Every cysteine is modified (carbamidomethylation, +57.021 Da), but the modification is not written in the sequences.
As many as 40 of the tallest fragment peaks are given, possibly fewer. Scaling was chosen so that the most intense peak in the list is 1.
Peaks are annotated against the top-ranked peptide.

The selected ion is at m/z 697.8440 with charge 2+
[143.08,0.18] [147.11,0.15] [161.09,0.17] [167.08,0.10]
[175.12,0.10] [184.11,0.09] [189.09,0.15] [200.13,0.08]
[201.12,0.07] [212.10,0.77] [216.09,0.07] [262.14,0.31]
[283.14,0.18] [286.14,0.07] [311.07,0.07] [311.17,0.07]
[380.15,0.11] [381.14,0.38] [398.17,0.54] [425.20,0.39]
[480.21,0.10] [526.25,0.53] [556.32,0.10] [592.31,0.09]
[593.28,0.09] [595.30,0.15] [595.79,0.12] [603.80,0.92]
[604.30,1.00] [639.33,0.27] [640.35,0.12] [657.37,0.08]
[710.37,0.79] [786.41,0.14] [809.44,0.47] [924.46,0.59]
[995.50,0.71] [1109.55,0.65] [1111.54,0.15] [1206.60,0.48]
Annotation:
604.30 y11^2 isotope
603.80 y11^2
710.37 y6
212.10 internal PN
995.50 y9
1109.55 y10
924.46 y8
398.17 internal PNAD
526.25 y4
1206.60 y11
809.44 y7
425.20 y3
262.14 y2
639.33 y5
283.14 internal PNA
161.09 a2
147.11 y1
189.09 b2
380.15 internal TYD
184.11 internal PN-CO
286.14 b3
Sequences that fit:
1. STPNADVALTYDK | 0.99
Monoisotopic mass: 1393.6725 Da
Explained intensity: 80%
Bond coverage: 11 of 12
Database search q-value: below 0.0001
Order taken from the database: S1-T2

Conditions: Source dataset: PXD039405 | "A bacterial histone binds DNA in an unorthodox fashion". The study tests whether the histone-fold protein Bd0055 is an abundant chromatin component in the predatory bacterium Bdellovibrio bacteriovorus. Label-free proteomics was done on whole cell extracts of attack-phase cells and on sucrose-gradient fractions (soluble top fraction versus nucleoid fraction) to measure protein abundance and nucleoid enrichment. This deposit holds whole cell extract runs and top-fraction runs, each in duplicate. Recorded for this sample: organism: Bdellovibrio bacteriovorus; material: cells; extract: whole cell extract; method: Q Exactive, HCD, 120 min gradient. Enzyme: trypsin. Fragmentation | HCD.